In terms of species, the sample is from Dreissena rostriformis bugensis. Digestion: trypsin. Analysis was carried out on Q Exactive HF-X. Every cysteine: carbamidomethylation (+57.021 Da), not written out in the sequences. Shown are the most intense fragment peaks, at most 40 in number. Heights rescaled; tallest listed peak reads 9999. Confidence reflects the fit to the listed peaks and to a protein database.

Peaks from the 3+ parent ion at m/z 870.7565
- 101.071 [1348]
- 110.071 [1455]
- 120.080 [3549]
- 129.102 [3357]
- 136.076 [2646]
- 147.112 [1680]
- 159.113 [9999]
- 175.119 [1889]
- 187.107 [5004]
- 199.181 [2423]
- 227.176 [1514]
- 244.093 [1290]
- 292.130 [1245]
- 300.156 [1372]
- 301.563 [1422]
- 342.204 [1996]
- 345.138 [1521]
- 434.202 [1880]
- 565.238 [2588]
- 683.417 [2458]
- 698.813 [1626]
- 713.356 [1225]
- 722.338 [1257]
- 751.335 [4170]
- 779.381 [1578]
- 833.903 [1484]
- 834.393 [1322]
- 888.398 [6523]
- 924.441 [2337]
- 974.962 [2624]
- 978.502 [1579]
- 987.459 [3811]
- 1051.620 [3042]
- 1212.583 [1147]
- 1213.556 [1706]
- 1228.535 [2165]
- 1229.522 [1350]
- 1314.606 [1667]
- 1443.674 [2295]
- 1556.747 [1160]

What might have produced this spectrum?
SVSSSTLTYQLENNVVHSVMGSDR, probability 0.99

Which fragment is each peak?
imm(Q) at 101.071, imm(H) at 110.071, imm(Y) at 136.076, a2 at 159.113, y1 at 175.119, b2 at 187.107, internal EN at 244.093, internal YQ at 292.130, y4 at 434.202, y5 at 565.238, y13++ at 722.338, y7 at 751.335, y15-H2O++ at 833.903, y15-NH3++ at 834.393, y8 at 888.398, y16++ at 924.441, y17++ at 974.962, y9 at 987.459, y22++ at 1212.583, y12 at 1314.606, y13 at 1443.674, y14 at 1556.747

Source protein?
Vitellogenin domain-containing protein (DPMN_026668, A0A9D4LTV2, Dreissena polymorpha), residues 198 to 221.

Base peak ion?
The m/z 159.113 peak is a2, meaning the first 2 residues (SV), charge 1+, minus CO.